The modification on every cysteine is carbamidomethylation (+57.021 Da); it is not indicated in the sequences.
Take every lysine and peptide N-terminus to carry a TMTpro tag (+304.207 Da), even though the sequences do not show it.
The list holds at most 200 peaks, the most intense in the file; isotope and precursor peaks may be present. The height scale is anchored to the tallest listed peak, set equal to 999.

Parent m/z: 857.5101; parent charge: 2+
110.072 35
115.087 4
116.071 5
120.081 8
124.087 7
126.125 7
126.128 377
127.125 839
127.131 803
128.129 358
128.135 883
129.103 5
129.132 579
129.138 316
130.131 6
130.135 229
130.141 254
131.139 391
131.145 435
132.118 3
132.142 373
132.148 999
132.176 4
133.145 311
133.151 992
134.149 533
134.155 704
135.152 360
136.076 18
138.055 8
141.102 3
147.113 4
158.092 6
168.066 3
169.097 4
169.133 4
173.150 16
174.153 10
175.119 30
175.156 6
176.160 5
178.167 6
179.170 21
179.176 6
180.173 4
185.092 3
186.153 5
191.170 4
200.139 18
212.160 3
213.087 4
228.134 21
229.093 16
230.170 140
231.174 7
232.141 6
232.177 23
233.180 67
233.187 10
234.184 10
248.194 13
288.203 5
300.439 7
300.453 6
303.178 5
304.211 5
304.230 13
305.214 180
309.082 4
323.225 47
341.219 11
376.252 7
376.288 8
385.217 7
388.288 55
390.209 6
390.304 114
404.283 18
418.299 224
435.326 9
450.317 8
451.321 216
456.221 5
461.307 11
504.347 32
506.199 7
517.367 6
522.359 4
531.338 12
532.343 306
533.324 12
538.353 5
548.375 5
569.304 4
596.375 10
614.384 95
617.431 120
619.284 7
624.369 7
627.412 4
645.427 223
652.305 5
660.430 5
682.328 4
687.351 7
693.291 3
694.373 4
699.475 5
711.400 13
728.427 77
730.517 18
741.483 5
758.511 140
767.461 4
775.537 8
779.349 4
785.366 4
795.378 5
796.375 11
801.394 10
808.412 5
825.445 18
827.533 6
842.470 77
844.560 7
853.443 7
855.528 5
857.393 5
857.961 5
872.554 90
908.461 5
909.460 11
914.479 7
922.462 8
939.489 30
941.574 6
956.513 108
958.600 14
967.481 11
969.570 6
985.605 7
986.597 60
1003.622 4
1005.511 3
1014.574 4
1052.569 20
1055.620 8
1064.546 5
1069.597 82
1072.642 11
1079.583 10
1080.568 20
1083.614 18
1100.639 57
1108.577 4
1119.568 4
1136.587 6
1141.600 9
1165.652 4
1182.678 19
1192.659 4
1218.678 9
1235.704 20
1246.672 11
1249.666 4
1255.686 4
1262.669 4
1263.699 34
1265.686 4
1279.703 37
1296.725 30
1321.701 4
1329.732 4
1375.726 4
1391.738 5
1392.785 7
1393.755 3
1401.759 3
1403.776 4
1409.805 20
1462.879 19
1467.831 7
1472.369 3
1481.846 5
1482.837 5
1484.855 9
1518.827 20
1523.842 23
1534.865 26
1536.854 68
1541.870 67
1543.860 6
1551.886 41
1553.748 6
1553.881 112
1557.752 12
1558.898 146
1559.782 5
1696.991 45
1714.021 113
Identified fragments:
132.15: reporter
133.15: reporter
128.14: reporter
127.13: reporter
127.13: reporter
134.16: reporter
129.13: reporter
134.15: reporter
131.15: reporter
131.14: reporter
126.13: reporter
132.14: reporter
135.15: reporter
128.13: reporter
129.14: reporter
133.15: reporter
532.34: b2
130.14: reporter
130.14: reporter
418.30: b1
645.43: b3
451.32: y1
305.21: tag ion
758.51: b4
617.43: a3
390.30: a1
1714.02: prec
956.51: y5
614.38: y2
872.55: b5
1069.60: y6
728.43: y3
842.47: y4
986.60: b6
1100.64: b7
1279.70: y8-NH3
1263.70: b8
504.35: a2
1296.73: y8
939.49: y5-NH3
228.13: int(NI)
1235.70: a8
1052.57: y6-NH3
1182.68: y7
1083.61: b7-NH3
825.45: y4-NH3
730.52: a4
200.14: int(NI-CO)
136.08: Imm-Y
229.09: int(NN)
958.60: a6
711.40: y3-NH3
1246.67: b8-NH3
341.22: int(NIL)
1072.64: a7
596.38: y2-H2O
126.13: reporter
506.20: int(NNNY)
844.56: a5
969.57: b6-NH3
130.13: reporter
456.22: int(LNNN)
855.53: b5-NH3
741.48: b4-NH3
1165.65: y7-NH3
627.41: b3-H2O
Peptide call: LNILNNNYK
Certainty: 99%
Other possibilities: n/a
Formula: C65[13C]14H130N16[15N]4O21
Calculated monoisotopic mass: 1713.0070 Da
Error: -0.8 ppm
Bonds covered: 8 of 8
Source protein: Apolipoprotein L1 (APOL1, O14791)
Location: 382-390
Neutral mass: 1713.006 Da

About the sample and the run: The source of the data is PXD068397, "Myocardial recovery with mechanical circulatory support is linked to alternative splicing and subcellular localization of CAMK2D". Species: Homo sapiens. Digest: trypsin. Spectrometer: Q Exactive HF-X. Charge deconvolution was applied to those fragments whose charge was readable.